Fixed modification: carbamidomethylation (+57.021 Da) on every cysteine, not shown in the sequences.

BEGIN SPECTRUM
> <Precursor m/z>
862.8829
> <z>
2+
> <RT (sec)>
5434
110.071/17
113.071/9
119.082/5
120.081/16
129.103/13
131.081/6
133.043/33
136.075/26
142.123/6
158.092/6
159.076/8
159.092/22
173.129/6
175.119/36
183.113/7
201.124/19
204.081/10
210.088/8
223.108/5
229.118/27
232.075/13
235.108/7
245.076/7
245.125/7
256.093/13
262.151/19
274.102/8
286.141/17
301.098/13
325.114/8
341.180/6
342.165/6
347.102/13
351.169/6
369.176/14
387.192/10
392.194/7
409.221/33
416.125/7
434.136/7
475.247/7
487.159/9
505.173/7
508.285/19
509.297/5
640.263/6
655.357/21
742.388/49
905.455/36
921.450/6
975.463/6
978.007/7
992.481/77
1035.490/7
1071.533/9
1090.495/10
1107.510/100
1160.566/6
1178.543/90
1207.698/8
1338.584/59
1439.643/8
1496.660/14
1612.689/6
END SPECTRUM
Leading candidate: LDGTCADSYSFVFSR
Estimated probability: 0.99
Calculated mass: 1723.7512 Da
Mass error: +0.0 ppm
Bonds covered: 13 of 14
Source protein: Retinol-binding protein 4 (RBP4, P02753)
Location: 143-157
Observed mass: 1723.751 Da
Peptide ends: one end was not made by the enzyme
Residues whose order the peaks leave open: L1-D2
Fragment annotation: 1107.510: y9; 1178.543: y10; 992.481: y8; 1338.584: y11; 742.388: y6; 905.455: y7; 175.119: y1; 133.043: immonium C(cam); 409.221: y3; 229.118: b2; 136.075: immonium Y; 655.357: y5; 262.151: y2; 201.124: a2; 508.285: y4; 286.141: b3; 120.081: immonium F; 369.176: b4-H2O; 1496.660: y13; 256.093: internal DGT-H2O; 347.102: internal CAD; 232.075: internal CA; 1090.495: y9-NH3; 204.081: internal CA-CO; 387.192: b4; 159.076: internal GT; 274.102: internal DGT; 1439.643: y12; 235.108: internal SF; 245.125: y2-NH3; 392.194: y3-NH3; 434.136: internal DGTC; 158.092: y1-NH3; 975.463: y8-NH3; 131.081: internal GT-CO

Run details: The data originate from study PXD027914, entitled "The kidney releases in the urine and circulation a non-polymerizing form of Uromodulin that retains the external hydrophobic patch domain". Taxon: Homo sapiens. Digestion was done with trypsin. Frag. method: HCD.